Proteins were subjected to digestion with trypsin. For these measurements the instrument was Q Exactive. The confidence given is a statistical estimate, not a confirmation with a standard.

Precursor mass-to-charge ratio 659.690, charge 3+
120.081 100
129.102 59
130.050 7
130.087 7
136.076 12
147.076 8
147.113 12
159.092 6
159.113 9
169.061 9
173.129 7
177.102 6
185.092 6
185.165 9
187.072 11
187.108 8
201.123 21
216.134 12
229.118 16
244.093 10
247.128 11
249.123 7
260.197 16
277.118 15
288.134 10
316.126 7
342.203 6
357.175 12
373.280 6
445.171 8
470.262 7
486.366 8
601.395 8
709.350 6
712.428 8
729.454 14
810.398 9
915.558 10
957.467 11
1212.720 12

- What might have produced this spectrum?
  EGFESSKPSLSVQDLILK (confident, 99%)

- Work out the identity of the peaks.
  120.081 is F immonium, 129.102 is y1-H2O, 130.087 is y1-NH3, 147.113 is y1, 159.113 is int SV-CO, 169.061 is b2-H2O, 173.129 is int SL-CO, 185.092 is int PS, 187.072 is b2, 187.108 is int SV, 201.123 is int SL, 216.134 is int SK, 229.118 is int DL, 244.093 is int QD, 249.123 is int FE-CO, 260.197 is y2, 277.118 is int FE, 316.126 is b3-H2O, 342.203 is int DLI, 357.175 is int QDL, 373.280 is y3, 445.171 is b4-H2O, 470.262 is int QDLI, 486.366 is y4, 601.395 is y5, 712.428 is y6-NH3, 729.454 is y6, 915.558 is y8, 1212.720 is y11

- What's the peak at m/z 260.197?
  m/z 260.197 is assigned as y2, that is, the last 2 residues (LK), charge 1+.

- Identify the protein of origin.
  Nephrocystin 3-like N-terminal domain-containing protein (CC77DRAFT_972484, A0A177D8A3, Alternaria alternata), residues 757 to 774 (shared; other genes: 1).

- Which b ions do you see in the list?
  b2.

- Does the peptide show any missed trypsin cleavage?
  The peptide contains none.